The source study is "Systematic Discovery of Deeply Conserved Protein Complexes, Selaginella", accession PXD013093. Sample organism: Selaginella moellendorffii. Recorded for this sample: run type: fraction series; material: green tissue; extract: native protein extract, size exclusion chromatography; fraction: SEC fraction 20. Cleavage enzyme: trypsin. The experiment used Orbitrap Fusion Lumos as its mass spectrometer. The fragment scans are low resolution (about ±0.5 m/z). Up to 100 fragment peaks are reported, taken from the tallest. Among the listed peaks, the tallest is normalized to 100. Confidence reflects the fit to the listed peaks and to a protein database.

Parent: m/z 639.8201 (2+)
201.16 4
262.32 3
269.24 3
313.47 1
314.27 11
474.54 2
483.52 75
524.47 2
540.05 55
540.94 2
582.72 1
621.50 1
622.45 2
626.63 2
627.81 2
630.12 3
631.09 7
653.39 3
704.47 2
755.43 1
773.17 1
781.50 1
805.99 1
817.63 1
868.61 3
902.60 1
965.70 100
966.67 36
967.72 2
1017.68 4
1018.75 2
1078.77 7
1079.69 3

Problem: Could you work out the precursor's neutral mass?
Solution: Neutral mass: 1277.626 Da; formula: (m/z − 1.00728) × 2.

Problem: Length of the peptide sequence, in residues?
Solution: 11 residues.

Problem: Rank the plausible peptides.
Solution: SLLPSQEFDSR (secure, 99%)

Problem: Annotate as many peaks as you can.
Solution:
262.32 y2
524.47 y4
653.39 y5
868.61 y7
965.70 y8
483.52 y8²⁺
1078.77 y9
540.05 y9²⁺
201.16 b2
314.27 b3
1017.68 b9
474.54 y8-H2O²⁺
631.09 prec-H2O²⁺
966.67 y8+i
1018.75 b9+i
1079.69 y9+i

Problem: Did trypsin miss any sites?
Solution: No, none.

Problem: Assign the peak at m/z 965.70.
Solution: m/z 965.70: y8, the last 8 residues (PSQEFDSR), charge 1+.

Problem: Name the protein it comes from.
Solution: Tocopherol cyclase (SELMODRAFT_143592, D8R4C7), residues 93 to 103.